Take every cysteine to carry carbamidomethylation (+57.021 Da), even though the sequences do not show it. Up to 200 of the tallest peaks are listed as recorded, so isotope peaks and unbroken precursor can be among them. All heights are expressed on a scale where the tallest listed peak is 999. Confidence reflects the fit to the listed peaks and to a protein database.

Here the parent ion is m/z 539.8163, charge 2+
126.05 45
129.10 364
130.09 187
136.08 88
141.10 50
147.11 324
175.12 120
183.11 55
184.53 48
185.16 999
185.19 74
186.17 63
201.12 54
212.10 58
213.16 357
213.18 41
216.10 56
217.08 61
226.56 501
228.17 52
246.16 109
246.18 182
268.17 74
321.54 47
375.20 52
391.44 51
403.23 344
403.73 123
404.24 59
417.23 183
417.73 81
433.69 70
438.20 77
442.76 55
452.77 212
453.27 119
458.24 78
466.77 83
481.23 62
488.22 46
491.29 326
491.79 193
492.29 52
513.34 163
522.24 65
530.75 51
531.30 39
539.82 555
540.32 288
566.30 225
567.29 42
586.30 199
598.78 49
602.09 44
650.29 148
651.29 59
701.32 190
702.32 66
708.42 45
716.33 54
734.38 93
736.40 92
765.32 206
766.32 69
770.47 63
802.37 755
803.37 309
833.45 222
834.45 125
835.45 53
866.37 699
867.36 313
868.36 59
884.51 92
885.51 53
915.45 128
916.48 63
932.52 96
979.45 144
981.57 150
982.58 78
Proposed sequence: PPNEKPAVVK
Posterior probability: 99%
Mods: none | Formula: C49H83N13O14 | Mass error: -0.2 ppm | Backbone bonds with an ion: 8 of 9 | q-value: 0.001 | Neutral mass: 1077.618 Da | Specificity: one end was not made by the enzyme
Annotation:
m/z 147.11: y1
m/z 246.18: y2
m/z 513.34: y5
m/z 770.47: y7
m/z 884.51: y8
m/z 442.76: y8(2+)
m/z 981.57: y9
m/z 491.29: y9(2+)
m/z 438.20: b4
m/z 566.30: b5
m/z 734.38: b7
m/z 833.45: b8
m/z 417.23: b8(2+)
m/z 932.52: b9
m/z 466.77: b9(2+)
m/z 129.10: y1-H2O
m/z 130.09: y1-NH3
m/z 228.17: y2-H2O
m/z 458.24: b9-NH3(2+)
m/z 531.30: p-NH3(2+)
m/z 539.82: p(2+)
m/z 268.17: int PAV
m/z 417.73: b8(2+) 13C
m/z 491.79: y9(2+) 13C
m/z 492.29: y9(2+) 13C2
m/z 540.32: p(2+) 13C
m/z 834.45: b8 13C
m/z 835.45: b8 13C2
m/z 885.51: y8 13C
m/z 982.58: y9 13C

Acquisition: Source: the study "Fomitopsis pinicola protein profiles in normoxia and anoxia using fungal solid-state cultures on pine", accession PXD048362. Sample origin: Fomitopsis pinicola. Digestion protease: trypsin. The instrument in this experiment was Orbitrap Exploris 480.